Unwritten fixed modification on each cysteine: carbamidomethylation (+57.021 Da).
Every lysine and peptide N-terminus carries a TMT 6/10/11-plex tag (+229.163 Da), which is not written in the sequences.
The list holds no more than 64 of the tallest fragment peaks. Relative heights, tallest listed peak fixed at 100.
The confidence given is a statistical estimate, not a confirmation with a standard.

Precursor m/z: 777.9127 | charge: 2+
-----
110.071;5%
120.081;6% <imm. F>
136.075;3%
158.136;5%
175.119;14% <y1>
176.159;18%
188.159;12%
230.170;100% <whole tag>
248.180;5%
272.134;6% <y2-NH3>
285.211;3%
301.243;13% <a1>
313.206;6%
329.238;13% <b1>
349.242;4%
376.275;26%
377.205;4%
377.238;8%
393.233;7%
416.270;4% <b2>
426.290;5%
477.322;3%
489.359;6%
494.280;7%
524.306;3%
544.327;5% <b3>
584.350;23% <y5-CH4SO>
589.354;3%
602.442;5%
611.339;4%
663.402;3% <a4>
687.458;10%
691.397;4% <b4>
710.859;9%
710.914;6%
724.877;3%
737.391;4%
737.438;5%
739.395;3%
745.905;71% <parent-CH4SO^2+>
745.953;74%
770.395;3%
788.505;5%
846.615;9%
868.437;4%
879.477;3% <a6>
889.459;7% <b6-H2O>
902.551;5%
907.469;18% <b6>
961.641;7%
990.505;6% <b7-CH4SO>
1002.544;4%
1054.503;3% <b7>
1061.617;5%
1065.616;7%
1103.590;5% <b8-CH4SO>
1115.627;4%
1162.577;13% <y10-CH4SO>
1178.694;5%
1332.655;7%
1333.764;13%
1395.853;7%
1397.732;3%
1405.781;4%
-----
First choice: VSQFTDM[Oxidation]LVNR, 90%
PTMs: oxidation on M7
Bonds covered: 7 of 10
Residues whose order the peaks leave open: T5-D6, L8-N10

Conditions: The origin of the sample is Nematostella vectensis. The peptides result from digestion with trypsin. Measurements were performed with Q Exactive as the instrument.